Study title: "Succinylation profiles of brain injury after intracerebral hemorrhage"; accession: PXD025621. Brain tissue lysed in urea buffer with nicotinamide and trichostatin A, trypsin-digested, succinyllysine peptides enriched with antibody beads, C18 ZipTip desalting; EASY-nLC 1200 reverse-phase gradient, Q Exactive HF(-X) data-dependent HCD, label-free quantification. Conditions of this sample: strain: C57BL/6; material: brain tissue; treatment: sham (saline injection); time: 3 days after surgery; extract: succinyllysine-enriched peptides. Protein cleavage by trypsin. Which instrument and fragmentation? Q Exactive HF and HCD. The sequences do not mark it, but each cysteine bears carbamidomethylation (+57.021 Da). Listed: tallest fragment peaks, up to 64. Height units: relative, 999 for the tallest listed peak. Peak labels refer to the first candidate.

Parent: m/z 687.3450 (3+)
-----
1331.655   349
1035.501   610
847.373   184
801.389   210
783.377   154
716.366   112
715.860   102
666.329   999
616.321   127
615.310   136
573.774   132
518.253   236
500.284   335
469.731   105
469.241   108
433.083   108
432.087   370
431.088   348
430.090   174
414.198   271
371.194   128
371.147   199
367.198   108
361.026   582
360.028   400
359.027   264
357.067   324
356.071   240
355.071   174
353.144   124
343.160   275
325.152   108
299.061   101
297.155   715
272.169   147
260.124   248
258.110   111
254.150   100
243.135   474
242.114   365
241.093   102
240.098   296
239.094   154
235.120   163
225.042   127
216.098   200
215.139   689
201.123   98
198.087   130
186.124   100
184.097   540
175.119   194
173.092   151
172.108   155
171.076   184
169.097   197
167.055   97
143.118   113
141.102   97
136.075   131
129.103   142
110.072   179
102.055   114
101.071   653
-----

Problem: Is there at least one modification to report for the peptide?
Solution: Yes, specifically succinylation on K15.

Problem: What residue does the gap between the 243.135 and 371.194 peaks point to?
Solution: The match is glutamine (Q): gap 128.059, residue mass 128.059.

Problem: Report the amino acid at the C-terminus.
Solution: Arginine (R)

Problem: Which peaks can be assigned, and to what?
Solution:
y1	175.119
y2	272.169
y3	500.284
y4	615.310
y5	801.389
y6 2+	469.731
y7	1035.501
y7 2+	518.253
y10	1331.655
y10 2+	666.329
y11 2+	715.860
b2	243.135
b3	371.194
y5-H2O	783.377
y8-NH3 2+	573.774
a2	215.139
STA-H2O internal	242.114
STA internal	260.124
PAQ internal	297.155
imm. Q	101.071
imm. E	102.055
imm. H	110.072
y11 2+ isotope	716.366

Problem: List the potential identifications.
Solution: {"LEQSTAVPAQPHWDK(+100.02)PR": "99%"}